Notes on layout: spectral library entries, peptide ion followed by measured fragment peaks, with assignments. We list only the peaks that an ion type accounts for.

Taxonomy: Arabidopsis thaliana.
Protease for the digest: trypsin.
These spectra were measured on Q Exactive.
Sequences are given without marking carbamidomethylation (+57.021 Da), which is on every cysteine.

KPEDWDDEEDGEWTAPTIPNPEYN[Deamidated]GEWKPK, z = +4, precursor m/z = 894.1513
129.103,49 y1-H2O+
136.077,16 immonium Y
147.114,16 y1+
159.078,6 internal GE-CO
159.093,100 immonium W
171.114,9 internal PT-CO
181.098,45 internal PT-H2O
187.073,9 internal GE
199.109,31 internal PT
212.104,28 internal PN
226.157,13 b2+
227.104,15 b4-NH3++
244.167,30 y2+
245.079,6 internal ED
270.148,10 internal TAP
294.183,35 internal PTI-H2O
312.193,11 internal PTI
523.295,9 internal PTIPN
558.349,6 y4+
624.806,18 y10++
723.277,10 b12++
730.351,54 y12++
744.410,32 y6+
771.338,13 b6+
859.440,30 y7+
885.945,57 y15++
921.472,17 y16++
1015.405,13 b8+
1022.505,25 y8+
1144.447,14 b9+
1248.596,41 y10+
1259.487,13 b10+
1316.498,12 b11+
1427.527,9 b12-H2O+
1445.543,54 b12+
1459.696,100 y12+
P(correct): 99%

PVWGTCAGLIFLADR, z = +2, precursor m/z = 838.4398
120.082,100 immonium F
159.092,34 immonium W
169.135,36 a2+
175.120,47 y1+
197.130,33 b2+
242.150,8 internal AGL
440.230,8 b4+
621.340,14 y5+
638.345,9 y12-H2O++
734.431,10 y6+
904.534,19 y8+
975.581,13 y9+
1135.604,16 y10+
1236.663,13 y11+
1293.668,26 y12+
1479.756,17 y13+
P(correct): 99%

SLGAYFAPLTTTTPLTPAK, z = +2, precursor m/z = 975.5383
120.082,9 immonium F
129.103,5 y1-H2O+
136.077,21 immonium Y
147.114,5 y1+
173.130,11 a2+
183.150,4 internal PL-CO
201.125,9 b2+
211.145,5 internal PL
240.136,5 b3-H2O+
258.146,24 b3+
283.145,6 internal YF-CO
292.130,8 internal GAY
294.182,4 internal PLT-H2O
301.188,8 a4+
311.139,5 internal YF
311.174,18 b4-H2O+
312.195,8 internal PLT
315.204,27 y3+
329.184,17 b4+
413.241,4 internal PLTT
416.253,6 y4+
464.253,7 a5+
474.237,18 b5-H2O+
492.248,5 b5+
608.384,5 y6-H2O+
615.339,7 internal PLTTTT
626.391,46 y6+
692.343,9 b7-H2O+
727.441,9 y7+
828.489,6 y8+
929.538,9 y9+
1030.587,12 y10+
1222.722,5 y12-H2O+
1240.722,100 y12+
1311.759,32 y13+
1458.828,18 y14+
1621.899,5 y15+
P(correct): 99%